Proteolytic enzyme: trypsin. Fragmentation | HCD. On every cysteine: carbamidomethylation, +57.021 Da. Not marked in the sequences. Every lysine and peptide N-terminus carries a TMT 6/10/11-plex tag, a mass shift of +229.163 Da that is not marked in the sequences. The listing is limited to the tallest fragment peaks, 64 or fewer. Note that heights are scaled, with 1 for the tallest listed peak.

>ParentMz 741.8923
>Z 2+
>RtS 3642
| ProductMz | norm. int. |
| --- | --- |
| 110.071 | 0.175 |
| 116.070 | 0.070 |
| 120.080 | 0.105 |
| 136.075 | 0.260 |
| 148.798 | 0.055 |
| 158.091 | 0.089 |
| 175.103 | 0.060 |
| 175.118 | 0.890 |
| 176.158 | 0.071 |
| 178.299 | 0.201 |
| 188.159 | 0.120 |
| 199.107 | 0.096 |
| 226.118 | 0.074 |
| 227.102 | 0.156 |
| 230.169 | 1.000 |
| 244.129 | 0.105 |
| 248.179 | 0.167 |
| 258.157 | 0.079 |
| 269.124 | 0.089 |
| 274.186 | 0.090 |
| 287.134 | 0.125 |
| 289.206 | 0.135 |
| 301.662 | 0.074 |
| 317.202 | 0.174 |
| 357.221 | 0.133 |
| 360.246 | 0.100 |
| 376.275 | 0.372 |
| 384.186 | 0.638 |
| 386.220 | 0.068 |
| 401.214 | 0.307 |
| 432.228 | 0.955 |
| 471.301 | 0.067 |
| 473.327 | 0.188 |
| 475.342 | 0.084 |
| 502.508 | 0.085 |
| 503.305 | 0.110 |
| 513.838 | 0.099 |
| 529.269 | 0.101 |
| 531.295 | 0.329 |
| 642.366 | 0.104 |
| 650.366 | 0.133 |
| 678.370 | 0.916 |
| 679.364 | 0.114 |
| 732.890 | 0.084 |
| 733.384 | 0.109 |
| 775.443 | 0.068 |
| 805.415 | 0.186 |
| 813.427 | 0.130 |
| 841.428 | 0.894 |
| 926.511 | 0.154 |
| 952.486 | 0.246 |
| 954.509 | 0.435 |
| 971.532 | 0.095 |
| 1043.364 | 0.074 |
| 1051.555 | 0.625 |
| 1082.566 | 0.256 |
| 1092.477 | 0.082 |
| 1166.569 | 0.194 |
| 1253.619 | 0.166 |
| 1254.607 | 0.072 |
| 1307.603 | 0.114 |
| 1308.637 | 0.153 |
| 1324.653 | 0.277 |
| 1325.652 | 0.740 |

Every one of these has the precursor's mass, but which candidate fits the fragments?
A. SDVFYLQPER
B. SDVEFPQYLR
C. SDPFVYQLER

A, SDVFYLQPER. Matched fragment ions of the b and y series: 14 for A, 7 for B and 6 for C.

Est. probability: 0.99
Labelled peaks:
tag ion: 230.17
b2: 432.23
b4: 678.37
b5: 841.43
y1: 175.12
y3-NH3: 384.19
y8: 1051.56
b6: 954.51
b3: 531.30
y3: 401.21
imm(Y): 136.08
b7: 1082.57
y7: 952.49
y9: 1166.57
y6: 805.42
b1: 317.20
internal PE: 227.10
a6: 926.51
a1: 289.21
a4: 650.37
a5: 813.43
y2-NH3: 287.13
a3: 503.31
precursor-NH3^2+: 733.38
imm(F): 120.08
y4: 529.27
internal PE-CO: 199.11
y1-NH3: 158.09
precursor-H2O^2+: 732.89
internal QP: 226.12